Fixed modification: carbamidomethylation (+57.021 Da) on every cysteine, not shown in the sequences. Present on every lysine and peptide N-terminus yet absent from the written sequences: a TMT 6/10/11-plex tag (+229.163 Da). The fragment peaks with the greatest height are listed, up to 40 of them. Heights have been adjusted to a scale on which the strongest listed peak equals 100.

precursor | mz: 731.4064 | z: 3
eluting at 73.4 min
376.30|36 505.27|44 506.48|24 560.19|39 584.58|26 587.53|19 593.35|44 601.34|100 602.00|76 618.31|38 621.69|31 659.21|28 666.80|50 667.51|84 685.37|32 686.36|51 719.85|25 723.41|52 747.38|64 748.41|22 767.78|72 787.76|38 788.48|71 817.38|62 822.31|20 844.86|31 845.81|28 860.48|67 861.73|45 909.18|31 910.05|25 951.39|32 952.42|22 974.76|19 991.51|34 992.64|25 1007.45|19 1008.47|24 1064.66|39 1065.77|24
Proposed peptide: YGTLTGELHMIELEK (near certain, 99%)
Theoretical neutral mass: 2191.1964 Da; Precursor error: +0.4 ppm; Share of listed intensity explained: 53%; Cleavages seen: 9 of 14; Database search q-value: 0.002; Protein match: Multiple PDZ domain protein (MPDZ, O75970); Protein positions: 1341-1355; Species: Homo sapiens; Measured neutral mass: 2191.197 Da; Order taken from the database: Y1-G6
Peak assignments:
376.30|36 [y1] 505.27|44 [y2] 506.48|24 [?] 560.19|39 [?] 584.58|26 [?] 587.53|19 [?] 593.35|44 [?] 601.34|100 [b9++] 602.00|76 [?] 618.31|38 [y3] 621.69|31 [y8++] 659.21|28 [?] 666.80|50 [b10++] 667.51|84 [?] 685.37|32 [?] 686.36|51 [y9++] 719.85|25 [?] 723.41|52 [b11++] 747.38|64 [y4] 748.41|22 [y4 iso1] 767.78|72 [?] 787.76|38 [b12++] 788.48|71 [?] 817.38|62 [?] 822.31|20 [b6] 844.86|31 [b13++] 845.81|28 [?] 860.48|67 [y5] 861.73|45 [?] 909.18|31 [b14++] 910.05|25 [?] 951.39|32 [b7] 952.42|22 [b7 iso1] 974.76|19 [?] 991.51|34 [y6] 992.64|25 [y6 iso1] 1007.45|19 [?] 1008.47|24 [?] 1064.66|39 [b8] 1065.77|24 [b8 iso1]

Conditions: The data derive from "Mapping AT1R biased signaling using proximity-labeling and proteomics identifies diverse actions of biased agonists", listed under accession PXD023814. The sample is from Homo sapiens. The enzyme used for digestion was trypsin. Fragmentation used: CID. MS2 resolution: low (0.5 m/z tolerance).